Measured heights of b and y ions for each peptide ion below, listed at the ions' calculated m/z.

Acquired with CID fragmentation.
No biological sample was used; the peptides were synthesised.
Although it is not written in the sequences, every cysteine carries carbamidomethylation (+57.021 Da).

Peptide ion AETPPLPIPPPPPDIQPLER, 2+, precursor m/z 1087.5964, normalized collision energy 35
> 399.187 (rel. int. 5) (b4)
> 417.246 (rel. int. 3) (y3)
> 496.240 (rel. int. 3) (b5)
> 514.298 (rel. int. 64) (y4)
> 581.317 (rel. int. 36) (y10(2+))
> 609.324 (rel. int. 82) (b6)
> 642.357 (rel. int. 23) (y5)
> 678.370 (rel. int. 159) (y12(2+))
> 706.377 (rel. int. 8) (b7)
> 734.912 (rel. int. 2) (y13(2+))
> 755.441 (rel. int. 68) (y6)
> 783.438 (rel. int. 14) (y14(2+))
> 819.461 (rel. int. 500) (b8)
> 870.468 (rel. int. 10) (y7)
> 888.506 (rel. int. 26) (y16(2+))
> 916.514 (rel. int. 53) (b9)
> 937.033 (rel. int. 798) (y17(2+))
> 967.521 (rel. int. 10) (y8)
> 987.557 (rel. int. 190) (y18(2+))
> 1013.567 (rel. int. 41) (b10)
> 1052.078 (rel. int. 27) (y19(2+))
> 1064.573 (rel. int. 43) (y9)
> 1110.619 (rel. int. 16) (b11)
> 1161.626 (rel. int. 77) (y10)
> 1207.672 (rel. int. 6) (b12)
> 1258.679 (rel. int. 88) (y11)
> 1304.725 (rel. int. 7) (b13)
> 1355.732 (rel. int. 1000) (y12)
> 1419.752 (rel. int. 26) (b14)
> 1468.816 (rel. int. 21) (y13)
> 1532.836 (rel. int. 19) (b15)
> 1565.869 (rel. int. 153) (y14)
> 1660.895 (rel. int. 44) (b16)
> 1678.953 (rel. int. 2) (y15)
> 1757.947 (rel. int. 5) (b17)
> 1776.005 (rel. int. 6) (y16)
> 1871.031 (rel. int. 6) (b18)
> 1873.058 (rel. int. 6) (y17)

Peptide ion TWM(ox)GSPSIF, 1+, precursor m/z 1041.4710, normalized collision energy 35
> 366.202 (rel. int. 7) (y3)
> 435.170 (rel. int. 30) (b3)
> 463.255 (rel. int. 540) (y4)
> 492.191 (rel. int. 11) (b4)
> 550.287 (rel. int. 43) (y5)
> 579.223 (rel. int. 294) (b5)
> 607.309 (rel. int. 61) (y6)
> 676.276 (rel. int. 33) (b6)
> 754.344 (rel. int. 291) (y7)
> 763.308 (rel. int. 100) (b7)
> 876.392 (rel. int. 1000) (b8)
> 940.423 (rel. int. 18) (y8)

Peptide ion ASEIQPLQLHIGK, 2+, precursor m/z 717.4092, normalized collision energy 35
> 204.134 (rel. int. 3) (y2)
> 288.119 (rel. int. 78) (b3)
> 317.218 (rel. int. 34) (y3)
> 401.203 (rel. int. 120) (b4)
> 453.282 (rel. int. 13) (y8(2+))
> 454.277 (rel. int. 69) (y4)
> 517.311 (rel. int. 16) (y9(2+))
> 529.262 (rel. int. 104) (b5)
> 559.304 (rel. int. 2) (b10(2+))
> 567.361 (rel. int. 86) (y5)
> 573.853 (rel. int. 70) (y10(2+))
> 615.846 (rel. int. 2) (b11(2+))
> 626.314 (rel. int. 8) (b6)
> 638.375 (rel. int. 40) (y11(2+))
> 644.356 (rel. int. 5) (b12(2+))
> 681.891 (rel. int. 22) (y12(2+))
> 695.420 (rel. int. 60) (y6)
> 739.398 (rel. int. 20) (b7)
> 808.504 (rel. int. 22) (y7)
> 867.457 (rel. int. 30) (b8)
> 905.557 (rel. int. 1000) (y8)
> 980.541 (rel. int. 43) (b9)
> 1033.615 (rel. int. 161) (y9)
> 1117.600 (rel. int. 46) (b10)
> 1146.699 (rel. int. 23) (y10)
> 1230.684 (rel. int. 93) (b11)
> 1275.742 (rel. int. 2) (y11)
> 1287.706 (rel. int. 17) (b12)

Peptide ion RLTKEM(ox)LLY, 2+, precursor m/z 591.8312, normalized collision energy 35
> 182.081 (rel. int. 38) (y1)
> 250.171 (rel. int. 1) (b4(2+))
> 270.192 (rel. int. 42) (b2)
> 295.165 (rel. int. 50) (y2)
> 314.692 (rel. int. 5) (b5(2+))
> 371.240 (rel. int. 121) (b3)
> 388.210 (rel. int. 78) (b6(2+))
> 408.249 (rel. int. 10) (y3)
> 444.752 (rel. int. 209) (b7(2+))
> 457.239 (rel. int. 36) (y7(2+))
> 499.335 (rel. int. 90) (b4)
> 501.294 (rel. int. 1000) (b8(2+))
> 513.781 (rel. int. 8) (y8(2+))
> 555.285 (rel. int. 24) (y4)
> 628.378 (rel. int. 84) (b5)
> 684.327 (rel. int. 4) (y5)
> 775.413 (rel. int. 49) (b6)
> 812.422 (rel. int. 11) (y6)
> 888.497 (rel. int. 71) (b7)
> 913.470 (rel. int. 14) (y7)
> 1001.581 (rel. int. 41) (b8)
> 1026.554 (rel. int. 8) (y8)

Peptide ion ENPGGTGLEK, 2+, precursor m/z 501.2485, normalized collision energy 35
> 147.113 (rel. int. 7) (y1)
> 244.093 (rel. int. 106) (b2)
> 276.155 (rel. int. 21) (y2)
> 331.179 (rel. int. 1) (y7(2+))
> 341.146 (rel. int. 2) (b3)
> 379.706 (rel. int. 1000) (y8(2+))
> 389.239 (rel. int. 10) (y3)
> 398.167 (rel. int. 6) (b4)
> 436.727 (rel. int. 32) (y9(2+))
> 446.261 (rel. int. 64) (y4)
> 455.188 (rel. int. 4) (b5)
> 547.309 (rel. int. 36) (y5)
> 556.236 (rel. int. 2) (b6)
> 604.330 (rel. int. 67) (y6)
> 613.258 (rel. int. 6) (b7)
> 661.352 (rel. int. 28) (y7)
> 726.342 (rel. int. 5) (b8)
> 758.404 (rel. int. 338) (y8)
> 855.384 (rel. int. 6) (b9)
> 872.447 (rel. int. 1) (y9)

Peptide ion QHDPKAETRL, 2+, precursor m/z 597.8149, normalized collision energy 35
> 266.125 (rel. int. 8) (b2)
> 288.203 (rel. int. 3) (y2)
> 381.152 (rel. int. 42) (b3)
> 389.251 (rel. int. 49) (y3)
> 407.743 (rel. int. 24) (y7(2+))
> 478.204 (rel. int. 1) (b4)
> 518.293 (rel. int. 10) (y4)
> 532.268 (rel. int. 17) (b9(2+))
> 533.786 (rel. int. 12) (y9(2+))
> 589.330 (rel. int. 1000) (y5)
> 606.299 (rel. int. 2) (b5)
> 806.379 (rel. int. 15) (b7)
> 814.478 (rel. int. 188) (y7)
> 929.505 (rel. int. 23) (y8)

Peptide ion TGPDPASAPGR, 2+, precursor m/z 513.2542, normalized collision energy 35
> 159.076 (rel. int. 10) (b2)
> 175.119 (rel. int. 6) (y1)
> 232.140 (rel. int. 3) (y2)
> 244.135 (rel. int. 2) (y5(2+))
> 256.129 (rel. int. 17) (b3)
> 328.180 (rel. int. 171) (y7(2+))
> 329.193 (rel. int. 165) (y3)
> 371.156 (rel. int. 446) (b4)
> 385.693 (rel. int. 15) (y8(2+))
> 400.230 (rel. int. 102) (y4)
> 434.220 (rel. int. 938) (y9(2+))
> 462.730 (rel. int. 136) (y10(2+))
> 468.209 (rel. int. 19) (b5)
> 487.262 (rel. int. 109) (y5)
> 539.246 (rel. int. 53) (b6)
> 558.299 (rel. int. 56) (y6)
> 626.278 (rel. int. 31) (b7)
> 655.352 (rel. int. 1000) (y7)
> 697.315 (rel. int. 63) (b8)
> 770.379 (rel. int. 49) (y8)
> 794.368 (rel. int. 2) (b9)
> 851.389 (rel. int. 3) (b10)
> 867.432 (rel. int. 35) (y9)
> 924.453 (rel. int. 4) (y10)

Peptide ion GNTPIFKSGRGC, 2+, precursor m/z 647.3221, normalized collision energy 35
> 236.070 (rel. int. 15) (y2)
> 273.119 (rel. int. 37) (b3)
> 370.172 (rel. int. 22) (b4)
> 392.171 (rel. int. 22) (y3)
> 423.229 (rel. int. 17) (b8(2+))
> 449.193 (rel. int. 118) (y4)
> 451.740 (rel. int. 4) (b9(2+))
> 462.740 (rel. int. 20) (y8(2+))
> 483.256 (rel. int. 12) (b5)
> 511.266 (rel. int. 1000) (y9(2+))
> 529.791 (rel. int. 112) (b10(2+))
> 536.225 (rel. int. 520) (y5)
> 558.301 (rel. int. 53) (b11(2+))
> 561.790 (rel. int. 285) (y10(2+))
> 618.811 (rel. int. 37) (y11(2+))
> 664.320 (rel. int. 188) (y6)
> 758.420 (rel. int. 7) (b7)
> 811.388 (rel. int. 283) (y7)
> 845.452 (rel. int. 35) (b8)
> 902.473 (rel. int. 4) (b9)
> 924.472 (rel. int. 67) (y8)
> 1021.525 (rel. int. 367) (y9)
> 1115.596 (rel. int. 16) (b11)

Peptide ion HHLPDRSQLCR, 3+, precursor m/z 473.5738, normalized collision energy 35
> 138.066 (rel. int. 5) (b2(2+))
> 175.119 (rel. int. 28) (y1)
> 224.620 (rel. int. 9) (y3(2+))
> 243.135 (rel. int. 6) (b4(2+))
> 275.125 (rel. int. 379) (b2)
> 300.648 (rel. int. 6) (b5(2+))
> 332.166 (rel. int. 5) (y5(2+))
> 335.150 (rel. int. 13) (y2)
> 378.699 (rel. int. 13) (b6(2+))
> 388.209 (rel. int. 72) (b3)
> 410.216 (rel. int. 164) (y6(2+))
> 422.215 (rel. int. 25) (b7(2+))
> 448.234 (rel. int. 32) (y3)
> 467.730 (rel. int. 352) (y7(2+))
> 485.262 (rel. int. 5) (b4)
> 486.244 (rel. int. 18) (b8(2+))
> 516.256 (rel. int. 788) (y8(2+))
> 542.786 (rel. int. 14) (b9(2+))
> 572.798 (rel. int. 1000) (y9(2+))
> 576.292 (rel. int. 52) (y4)
> 600.289 (rel. int. 70) (b5)
> 622.801 (rel. int. 16) (b10(2+))
> 641.328 (rel. int. 881) (y10(2+))
> 663.324 (rel. int. 23) (y5)
> 819.425 (rel. int. 5) (y6)
> 971.481 (rel. int. 1) (b8)
> 1031.505 (rel. int. 1) (y8)

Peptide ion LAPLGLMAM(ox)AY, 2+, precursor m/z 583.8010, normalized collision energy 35
> 182.081 (rel. int. 356) (y1)
> 185.128 (rel. int. 20) (b2)
> 253.118 (rel. int. 22) (y2)
> 282.181 (rel. int. 22) (b3)
> 395.265 (rel. int. 25) (b4)
> 400.154 (rel. int. 34) (y3)
> 452.287 (rel. int. 25) (b5)
> 471.191 (rel. int. 248) (y4)
> 565.371 (rel. int. 1000) (b6)
> 602.231 (rel. int. 776) (y5)
> 696.411 (rel. int. 122) (b7)
> 715.315 (rel. int. 15) (y6)
> 767.448 (rel. int. 27) (b8)
> 772.337 (rel. int. 109) (y7)
> 885.421 (rel. int. 3) (y8)
> 914.484 (rel. int. 48) (b9)
> 982.474 (rel. int. 12) (y9)
> 985.521 (rel. int. 117) (b10)
> 1053.511 (rel. int. 1) (y10)